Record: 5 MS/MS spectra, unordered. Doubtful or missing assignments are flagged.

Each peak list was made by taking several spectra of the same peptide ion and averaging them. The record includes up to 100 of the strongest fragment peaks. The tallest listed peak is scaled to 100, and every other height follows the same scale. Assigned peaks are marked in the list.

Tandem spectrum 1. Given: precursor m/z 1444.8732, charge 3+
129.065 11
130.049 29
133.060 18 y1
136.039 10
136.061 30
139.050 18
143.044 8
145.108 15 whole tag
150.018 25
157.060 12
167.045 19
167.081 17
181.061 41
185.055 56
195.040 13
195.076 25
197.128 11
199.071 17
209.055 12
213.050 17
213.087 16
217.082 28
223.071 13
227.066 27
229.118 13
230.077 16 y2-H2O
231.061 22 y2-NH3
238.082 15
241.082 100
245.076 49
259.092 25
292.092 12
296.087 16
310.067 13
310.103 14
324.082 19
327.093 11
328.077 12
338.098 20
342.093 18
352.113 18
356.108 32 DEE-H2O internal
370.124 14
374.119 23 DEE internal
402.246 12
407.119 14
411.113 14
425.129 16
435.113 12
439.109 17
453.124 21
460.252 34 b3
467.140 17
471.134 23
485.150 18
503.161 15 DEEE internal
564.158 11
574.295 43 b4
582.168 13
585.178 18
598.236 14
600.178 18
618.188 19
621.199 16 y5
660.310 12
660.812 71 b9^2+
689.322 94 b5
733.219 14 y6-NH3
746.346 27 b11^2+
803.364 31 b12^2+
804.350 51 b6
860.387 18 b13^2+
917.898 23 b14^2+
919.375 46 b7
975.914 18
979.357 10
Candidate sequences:
#1 (itraq4)-VSENDDDEK(itraq4)GNNNDDENDNDDSNDEEELDEEEDDN: 90%
Calculated mass: 4331.5977 Da
Share of listed intensity explained: 35%

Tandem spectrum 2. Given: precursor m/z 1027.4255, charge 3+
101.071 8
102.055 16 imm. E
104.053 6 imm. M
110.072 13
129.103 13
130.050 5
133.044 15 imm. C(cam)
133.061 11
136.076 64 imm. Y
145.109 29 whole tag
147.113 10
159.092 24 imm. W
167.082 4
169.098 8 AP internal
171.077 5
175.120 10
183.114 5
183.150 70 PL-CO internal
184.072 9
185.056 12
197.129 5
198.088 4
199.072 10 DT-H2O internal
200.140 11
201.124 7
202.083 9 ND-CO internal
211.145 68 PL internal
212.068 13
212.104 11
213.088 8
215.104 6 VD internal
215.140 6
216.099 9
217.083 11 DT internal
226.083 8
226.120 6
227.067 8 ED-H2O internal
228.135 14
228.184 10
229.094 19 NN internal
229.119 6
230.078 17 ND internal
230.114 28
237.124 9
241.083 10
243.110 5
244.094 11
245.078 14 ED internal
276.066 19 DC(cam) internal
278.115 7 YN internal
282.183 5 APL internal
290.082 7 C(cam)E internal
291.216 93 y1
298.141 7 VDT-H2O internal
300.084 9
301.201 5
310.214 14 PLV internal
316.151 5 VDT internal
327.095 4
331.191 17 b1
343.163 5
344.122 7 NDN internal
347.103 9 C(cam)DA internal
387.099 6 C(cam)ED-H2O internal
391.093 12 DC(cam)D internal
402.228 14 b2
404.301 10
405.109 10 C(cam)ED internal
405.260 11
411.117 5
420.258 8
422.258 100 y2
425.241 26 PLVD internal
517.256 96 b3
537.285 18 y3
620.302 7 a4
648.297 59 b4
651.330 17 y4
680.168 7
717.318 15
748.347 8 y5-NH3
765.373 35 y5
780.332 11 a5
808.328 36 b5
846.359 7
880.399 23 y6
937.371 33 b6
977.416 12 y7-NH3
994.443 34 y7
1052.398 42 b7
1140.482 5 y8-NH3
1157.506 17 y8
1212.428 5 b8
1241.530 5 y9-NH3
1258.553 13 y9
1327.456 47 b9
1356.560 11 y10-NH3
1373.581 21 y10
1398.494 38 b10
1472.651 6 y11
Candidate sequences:
#1 (itraq4)-WADMC(cam)EDC(cam)DAPLVDTYNDNNDMK(itraq4): 99%
Calculated mass: 3079.2547 Da
Share of listed intensity explained: 78%

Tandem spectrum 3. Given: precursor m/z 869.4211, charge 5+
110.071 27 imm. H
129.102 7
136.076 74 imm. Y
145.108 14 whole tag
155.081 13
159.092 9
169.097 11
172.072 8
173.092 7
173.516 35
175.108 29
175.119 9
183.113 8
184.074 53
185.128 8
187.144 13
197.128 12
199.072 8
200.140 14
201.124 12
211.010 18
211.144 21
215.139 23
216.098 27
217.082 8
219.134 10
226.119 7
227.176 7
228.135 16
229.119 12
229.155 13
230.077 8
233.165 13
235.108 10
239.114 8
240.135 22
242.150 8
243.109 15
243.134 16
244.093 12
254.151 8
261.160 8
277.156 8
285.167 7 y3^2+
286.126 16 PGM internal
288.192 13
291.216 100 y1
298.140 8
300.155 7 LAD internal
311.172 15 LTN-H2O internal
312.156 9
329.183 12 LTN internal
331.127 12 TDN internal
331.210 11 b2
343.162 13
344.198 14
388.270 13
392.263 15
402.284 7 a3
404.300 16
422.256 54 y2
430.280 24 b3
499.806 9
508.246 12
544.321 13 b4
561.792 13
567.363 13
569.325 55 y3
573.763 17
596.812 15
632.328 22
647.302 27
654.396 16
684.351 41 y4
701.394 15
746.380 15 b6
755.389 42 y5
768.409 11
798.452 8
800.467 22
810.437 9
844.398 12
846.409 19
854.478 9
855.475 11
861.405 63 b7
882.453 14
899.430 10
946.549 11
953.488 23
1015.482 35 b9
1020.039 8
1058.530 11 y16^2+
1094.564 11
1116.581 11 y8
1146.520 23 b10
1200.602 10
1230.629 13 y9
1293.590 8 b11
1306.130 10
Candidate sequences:
#1 (itraq4)-VSVNSDDPGMFLTNITDNYEELYTHLNFTLADFMK(itraq4): 90%
Calculated mass: 4342.0694 Da
Share of listed intensity explained: 41%
Protein: Adenosine deaminase (ADA, Q8IJA9)

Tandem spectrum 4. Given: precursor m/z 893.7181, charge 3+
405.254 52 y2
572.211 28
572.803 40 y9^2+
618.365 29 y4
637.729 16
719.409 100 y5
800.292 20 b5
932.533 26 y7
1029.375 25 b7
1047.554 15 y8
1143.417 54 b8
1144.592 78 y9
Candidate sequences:
#1 (itraq4)-YMMDDDNNMM(ox)NPDNVTNVNK(itraq4): 75%
#2 (itraq4)-YMMDDDNNM(ox)MNPDNVTNVNK(itraq4): 15%
Localization is not certain.

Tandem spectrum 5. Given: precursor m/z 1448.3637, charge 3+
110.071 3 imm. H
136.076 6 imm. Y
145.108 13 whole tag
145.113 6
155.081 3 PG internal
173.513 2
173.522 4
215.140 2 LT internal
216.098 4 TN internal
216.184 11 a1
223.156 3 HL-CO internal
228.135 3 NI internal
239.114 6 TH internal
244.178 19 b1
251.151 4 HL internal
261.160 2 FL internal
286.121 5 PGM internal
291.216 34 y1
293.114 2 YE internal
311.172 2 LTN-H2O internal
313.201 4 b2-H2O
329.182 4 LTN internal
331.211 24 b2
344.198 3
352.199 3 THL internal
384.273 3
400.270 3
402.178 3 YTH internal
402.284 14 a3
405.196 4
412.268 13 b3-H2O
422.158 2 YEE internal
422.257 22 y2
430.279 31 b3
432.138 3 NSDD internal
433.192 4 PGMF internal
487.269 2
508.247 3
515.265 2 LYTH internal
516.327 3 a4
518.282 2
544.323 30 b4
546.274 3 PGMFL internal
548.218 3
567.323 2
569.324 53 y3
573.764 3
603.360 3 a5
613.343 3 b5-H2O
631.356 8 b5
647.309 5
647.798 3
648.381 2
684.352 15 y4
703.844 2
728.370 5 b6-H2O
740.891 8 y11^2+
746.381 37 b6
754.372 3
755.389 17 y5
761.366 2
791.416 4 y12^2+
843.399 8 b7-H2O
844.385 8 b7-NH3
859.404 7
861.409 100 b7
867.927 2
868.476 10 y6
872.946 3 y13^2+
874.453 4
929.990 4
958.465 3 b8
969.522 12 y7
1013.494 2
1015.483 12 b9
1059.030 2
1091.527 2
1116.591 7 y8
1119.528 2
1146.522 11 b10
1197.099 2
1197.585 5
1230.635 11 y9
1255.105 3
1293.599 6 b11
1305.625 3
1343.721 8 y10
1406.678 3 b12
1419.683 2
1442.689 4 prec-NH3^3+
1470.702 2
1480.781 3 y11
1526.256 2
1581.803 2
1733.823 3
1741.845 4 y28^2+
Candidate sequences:
#1 (itraq4)-VSVNSDDPGMFLTNITDNYEELYTHLNFTLADFMK(itraq4): 99%
Calculated mass: 4342.0694 Da
Share of listed intensity explained: 86%
Protein: Adenosine deaminase (ADA, Q8IJA9)

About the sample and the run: Sample species: Plasmodium falciparum. Tandem mass spectra were obtained by HCD.